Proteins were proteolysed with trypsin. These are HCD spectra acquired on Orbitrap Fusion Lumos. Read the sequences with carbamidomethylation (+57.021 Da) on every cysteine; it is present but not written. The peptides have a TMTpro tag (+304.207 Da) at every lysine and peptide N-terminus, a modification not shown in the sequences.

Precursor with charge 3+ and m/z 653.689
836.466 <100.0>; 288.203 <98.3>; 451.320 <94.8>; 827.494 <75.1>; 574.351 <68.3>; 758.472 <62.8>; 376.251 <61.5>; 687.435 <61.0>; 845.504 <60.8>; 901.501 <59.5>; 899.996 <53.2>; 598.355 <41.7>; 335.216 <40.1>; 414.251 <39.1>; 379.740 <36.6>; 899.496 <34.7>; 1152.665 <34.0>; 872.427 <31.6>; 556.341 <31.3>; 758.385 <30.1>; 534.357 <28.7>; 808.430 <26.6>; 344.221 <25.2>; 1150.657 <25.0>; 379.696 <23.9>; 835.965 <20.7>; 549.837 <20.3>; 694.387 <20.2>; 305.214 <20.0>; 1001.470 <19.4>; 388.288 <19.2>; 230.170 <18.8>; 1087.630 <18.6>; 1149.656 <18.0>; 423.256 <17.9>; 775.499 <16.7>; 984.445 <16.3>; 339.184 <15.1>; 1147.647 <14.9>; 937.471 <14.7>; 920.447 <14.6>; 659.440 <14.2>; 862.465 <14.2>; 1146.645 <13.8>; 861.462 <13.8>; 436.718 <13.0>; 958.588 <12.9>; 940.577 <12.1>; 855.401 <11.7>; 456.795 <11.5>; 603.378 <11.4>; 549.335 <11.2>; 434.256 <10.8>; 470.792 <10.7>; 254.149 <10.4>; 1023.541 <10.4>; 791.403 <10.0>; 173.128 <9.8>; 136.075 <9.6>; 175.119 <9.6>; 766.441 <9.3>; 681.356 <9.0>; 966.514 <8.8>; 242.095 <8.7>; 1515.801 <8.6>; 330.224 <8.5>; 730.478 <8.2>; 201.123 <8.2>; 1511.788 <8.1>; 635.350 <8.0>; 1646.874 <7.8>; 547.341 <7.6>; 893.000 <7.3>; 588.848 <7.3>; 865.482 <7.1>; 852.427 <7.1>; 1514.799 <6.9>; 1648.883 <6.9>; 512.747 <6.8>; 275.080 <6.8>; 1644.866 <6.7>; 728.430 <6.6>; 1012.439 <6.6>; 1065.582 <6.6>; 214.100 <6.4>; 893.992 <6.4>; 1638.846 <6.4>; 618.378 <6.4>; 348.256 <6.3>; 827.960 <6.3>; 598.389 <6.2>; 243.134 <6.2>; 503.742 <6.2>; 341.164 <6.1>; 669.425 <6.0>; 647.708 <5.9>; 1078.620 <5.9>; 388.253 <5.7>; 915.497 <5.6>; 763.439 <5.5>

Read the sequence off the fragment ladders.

The precursor is at m/z 653.689, its charge is 3+, and its neutral mass is 1958.045 Da.

Start at 19.018 (water plus a proton) and follow the y series from the C-terminus:
y1 451.320: +432.302 = K(+304.21)
y2 598.355: +147.035 = M(+15.99)
y3 758.385: +160.030 = C(+57.02)
y4 872.427: +114.042 = N
y5 1001.470: +129.043 = E
Subtracting the last y ion from MH+: 957.58 = unidentified residues

b series, N-terminal residue first, counted from a proton (1.007):
b1 376.251: +375.244 = A with the terminal +304.21
b3 574.351: +198.100 = a gap, perhaps P + T
b4 687.435: +113.084 = L/I
b5 758.472: +71.037 = A
b6 845.504: +87.032 = S
b7 958.588: +113.084 = L/I
b8 1087.630: +129.042 = E

Partial sequence: A[198.100]LASLENCM[+15.9949]K. Read L as L or I.

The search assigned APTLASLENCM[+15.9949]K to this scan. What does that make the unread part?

The gap of 198.100 is PT, calculated 198.100.
Total: 1958.046 Da calculated, 1958.045 Da from the precursor.

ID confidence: 99%
Marked peaks: 451.320: y1, 598.355: y2, 758.385: y3, 379.696: y3^2, 872.427: y4, 436.718: y4^2, 1001.470: y5, 376.251: b1, 574.351: b3, 687.435: b4, 758.472: b5, 845.504: b6, 958.588: b7, 1087.630: b8, 534.357: y2-CH4SO, 694.387: y3-CH4SO, 808.430: y4-CH4SO, 855.401: y4-NH3, 937.471: y5-CH4SO, 984.445: y5-NH3, 556.341: b3-H2O, 669.425: b4-H2O, 827.494: b6-H2O, 940.577: b7-H2O, 348.256: a1, 659.440: a4, 730.478: a5, 305.214: tag ion